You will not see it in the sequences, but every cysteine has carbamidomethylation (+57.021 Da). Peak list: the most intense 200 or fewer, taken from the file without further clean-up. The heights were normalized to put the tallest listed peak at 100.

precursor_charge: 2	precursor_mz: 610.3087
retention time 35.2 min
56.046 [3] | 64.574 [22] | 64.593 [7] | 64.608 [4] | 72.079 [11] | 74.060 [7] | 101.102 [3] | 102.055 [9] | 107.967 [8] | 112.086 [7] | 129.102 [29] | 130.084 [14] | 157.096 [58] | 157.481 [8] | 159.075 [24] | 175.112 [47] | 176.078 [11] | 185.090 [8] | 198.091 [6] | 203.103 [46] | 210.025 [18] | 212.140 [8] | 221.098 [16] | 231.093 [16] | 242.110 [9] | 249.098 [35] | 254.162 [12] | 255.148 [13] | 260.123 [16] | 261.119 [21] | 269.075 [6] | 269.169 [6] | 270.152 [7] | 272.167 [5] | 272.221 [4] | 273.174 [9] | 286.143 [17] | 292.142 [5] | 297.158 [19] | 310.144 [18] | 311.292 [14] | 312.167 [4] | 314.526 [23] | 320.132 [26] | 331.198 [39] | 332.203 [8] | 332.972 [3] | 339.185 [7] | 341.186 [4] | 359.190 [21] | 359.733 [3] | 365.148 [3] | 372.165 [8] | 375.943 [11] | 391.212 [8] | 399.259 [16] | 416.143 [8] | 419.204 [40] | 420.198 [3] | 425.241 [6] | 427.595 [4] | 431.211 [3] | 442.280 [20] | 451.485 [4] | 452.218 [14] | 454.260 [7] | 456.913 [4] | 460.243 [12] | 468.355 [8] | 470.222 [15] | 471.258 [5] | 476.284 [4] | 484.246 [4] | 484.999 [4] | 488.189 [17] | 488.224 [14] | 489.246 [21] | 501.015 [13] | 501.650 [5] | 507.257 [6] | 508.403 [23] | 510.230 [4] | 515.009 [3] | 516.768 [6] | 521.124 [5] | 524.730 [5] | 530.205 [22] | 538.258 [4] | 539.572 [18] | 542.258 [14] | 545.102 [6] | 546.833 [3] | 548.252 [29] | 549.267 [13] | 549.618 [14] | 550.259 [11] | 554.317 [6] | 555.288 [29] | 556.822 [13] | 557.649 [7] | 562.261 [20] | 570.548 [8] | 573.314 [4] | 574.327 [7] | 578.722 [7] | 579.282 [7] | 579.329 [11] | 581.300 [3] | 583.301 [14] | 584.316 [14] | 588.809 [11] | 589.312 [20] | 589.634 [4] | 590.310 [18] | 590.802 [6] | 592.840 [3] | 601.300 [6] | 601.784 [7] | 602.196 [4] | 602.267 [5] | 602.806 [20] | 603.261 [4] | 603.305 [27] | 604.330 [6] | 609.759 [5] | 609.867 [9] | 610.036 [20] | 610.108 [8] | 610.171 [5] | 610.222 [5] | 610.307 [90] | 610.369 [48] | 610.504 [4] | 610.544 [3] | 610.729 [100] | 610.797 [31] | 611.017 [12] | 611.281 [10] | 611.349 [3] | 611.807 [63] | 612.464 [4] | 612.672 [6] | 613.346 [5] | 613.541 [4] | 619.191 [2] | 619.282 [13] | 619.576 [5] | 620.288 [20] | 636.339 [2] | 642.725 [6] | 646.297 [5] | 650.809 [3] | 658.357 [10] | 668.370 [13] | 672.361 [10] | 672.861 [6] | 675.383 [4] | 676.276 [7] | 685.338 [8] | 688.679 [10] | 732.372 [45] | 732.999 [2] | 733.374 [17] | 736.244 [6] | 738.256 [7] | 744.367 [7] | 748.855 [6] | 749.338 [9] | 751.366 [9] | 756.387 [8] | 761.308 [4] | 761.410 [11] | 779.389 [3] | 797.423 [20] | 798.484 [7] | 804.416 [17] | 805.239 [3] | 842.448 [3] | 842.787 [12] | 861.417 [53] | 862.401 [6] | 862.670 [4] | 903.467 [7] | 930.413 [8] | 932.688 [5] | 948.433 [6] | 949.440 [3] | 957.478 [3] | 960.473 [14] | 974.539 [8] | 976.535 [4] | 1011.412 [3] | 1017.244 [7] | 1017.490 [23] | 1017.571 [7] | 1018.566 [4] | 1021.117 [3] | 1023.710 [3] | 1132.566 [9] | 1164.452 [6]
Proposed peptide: TTGVELAEM(+15.99)PR
Probability: 99%
Next best: none in contention
Modifications: oxidation on M9
Intensity explained: 25%
Bonds covered: 8 of 10
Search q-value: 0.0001
From protein: 4Fe-4S dicluster domain-containing protein (hdrD, I3R150)
Position in protein: 594-604
Species: Haloferax mediterranei
Measured neutral mass: 1218.603 Da
Order taken from the database: P10-R11
What each peak is:
- imm V, 72.079
- a1, 74.060
- imm E, 102.055
- imm R-NH3, 112.086
- b2-H2O, 185.090
- b2, 203.103
- b3-H2O, 242.110
- y2-H2O, 254.162
- y2-NH3, 255.148
- b3, 260.123
- y2, 272.167
- y5 2+, 310.144
- a4, 331.198
- a4 isotope, 332.203
- b4-H2O, 341.186
- b4, 359.190
- y3, 419.204
- y7 2+, 431.211
- b5-H2O, 470.222
- y4-CH4SO, 484.246
- b5, 488.224
- y4, 548.252
- y5-CH4SO, 555.288
- b6-H2O, 583.301
- precursor-H2O 2+, 601.300
- precursor-NH3 2+, 601.784
- y5-NH3, 602.267
- y5, 619.282
- y6-CH4SO, 668.370
- b7, 672.361
- y6, 732.372
- y6 isotope, 733.374
- y7, 861.417
- b9-H2O, 930.413
- b9, 948.433
- b9 isotope, 949.440
- y8, 960.473
- y9, 1017.490

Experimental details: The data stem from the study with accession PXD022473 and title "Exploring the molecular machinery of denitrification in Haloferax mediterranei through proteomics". Derived from Haloferax mediterranei ATCC 33500. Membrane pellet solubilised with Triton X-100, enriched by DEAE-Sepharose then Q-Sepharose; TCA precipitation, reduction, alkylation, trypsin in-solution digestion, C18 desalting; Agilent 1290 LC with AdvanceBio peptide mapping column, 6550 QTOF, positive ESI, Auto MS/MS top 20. The proteins were cleaved with trypsin. Fragmentation was carried out by CID.